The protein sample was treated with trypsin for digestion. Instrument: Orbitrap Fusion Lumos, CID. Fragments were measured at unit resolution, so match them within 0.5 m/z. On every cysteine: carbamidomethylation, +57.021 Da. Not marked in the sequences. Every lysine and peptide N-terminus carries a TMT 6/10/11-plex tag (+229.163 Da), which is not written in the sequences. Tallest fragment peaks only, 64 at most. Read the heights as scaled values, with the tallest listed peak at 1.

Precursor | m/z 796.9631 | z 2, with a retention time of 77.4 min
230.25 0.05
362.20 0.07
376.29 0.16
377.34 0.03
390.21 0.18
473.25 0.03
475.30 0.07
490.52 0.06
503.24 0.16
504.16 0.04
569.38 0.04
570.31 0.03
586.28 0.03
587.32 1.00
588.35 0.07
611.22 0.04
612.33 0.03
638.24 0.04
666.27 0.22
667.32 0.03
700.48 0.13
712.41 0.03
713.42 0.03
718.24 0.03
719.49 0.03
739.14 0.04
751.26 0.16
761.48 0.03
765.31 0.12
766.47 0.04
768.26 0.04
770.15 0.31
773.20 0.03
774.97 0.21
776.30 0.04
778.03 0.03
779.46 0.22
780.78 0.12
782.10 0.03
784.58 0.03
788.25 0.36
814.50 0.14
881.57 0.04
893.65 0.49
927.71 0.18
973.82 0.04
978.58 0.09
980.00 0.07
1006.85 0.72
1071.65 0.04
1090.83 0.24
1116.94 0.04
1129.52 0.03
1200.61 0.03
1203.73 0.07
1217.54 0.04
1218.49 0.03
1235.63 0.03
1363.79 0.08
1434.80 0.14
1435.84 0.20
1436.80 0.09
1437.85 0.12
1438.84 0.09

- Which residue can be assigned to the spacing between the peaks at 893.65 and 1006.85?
  The gap is 113.20, which matches leucine or isoleucine (L/I), residue mass 113.08.

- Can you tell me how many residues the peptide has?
  It contains 9 residues.

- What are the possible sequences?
  CIYLNIPNK - 99%

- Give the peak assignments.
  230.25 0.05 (unassigned)
362.20 0.07 (a1)
376.29 0.16 (y1)
377.34 0.03 (y1 M+1)
390.21 0.18 (b1)
473.25 0.03 (y2-NH3)
475.30 0.07 (a2)
490.52 0.06 (y2)
503.24 0.16 (b2)
504.16 0.04 (b2 M+1)
569.38 0.04 (y3-H2O)
570.31 0.03 (unassigned)
586.28 0.03 (unassigned)
587.32 1.00 (y3)
588.35 0.07 (y3 M+1)
611.22 0.04 (unassigned)
612.33 0.03 (unassigned)
638.24 0.04 (a3)
666.27 0.22 (b3)
667.32 0.03 (b3 M+1)
700.48 0.13 (y4)
712.41 0.03 (unassigned)
713.42 0.03 (unassigned)
718.24 0.03 (unassigned)
719.49 0.03 (unassigned)
739.14 0.04 (unassigned)
751.26 0.16 (unassigned)
761.48 0.03 (b4-H2O)
765.31 0.12 (unassigned)
766.47 0.04 (unassigned)
768.26 0.04 (unassigned)
770.15 0.31 (unassigned)
773.20 0.03 (unassigned)
774.97 0.21 (unassigned)
776.30 0.04 (unassigned)
778.03 0.03 (unassigned)
779.46 0.22 (b4)
780.78 0.12 (unassigned)
782.10 0.03 (unassigned)
784.58 0.03 (unassigned)
788.25 0.36 (p-H2O++)
814.50 0.14 (y5)
881.57 0.04 (unassigned)
893.65 0.49 (b5)
927.71 0.18 (y6)
973.82 0.04 (unassigned)
978.58 0.09 (a6)
980.00 0.07 (unassigned)
1006.85 0.72 (b6)
1071.65 0.04 (unassigned)
1090.83 0.24 (y7)
1116.94 0.04 (unassigned)
1129.52 0.03 (unassigned)
1200.61 0.03 (b8-NH3)
1203.73 0.07 (y8)
1217.54 0.04 (b8)
1218.49 0.03 (b8 M+1)
1235.63 0.03 (unassigned)
1363.79 0.08 (unassigned)
1434.80 0.14 (unassigned)
1435.84 0.20 (unassigned)
1436.80 0.09 (unassigned)
1437.85 0.12 (unassigned)
1438.84 0.09 (unassigned)

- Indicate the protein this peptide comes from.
  N(G),N(G)-dimethylarginine dimethylaminohydrolase 1 (DDAH1, O94760), residues 222 to 230.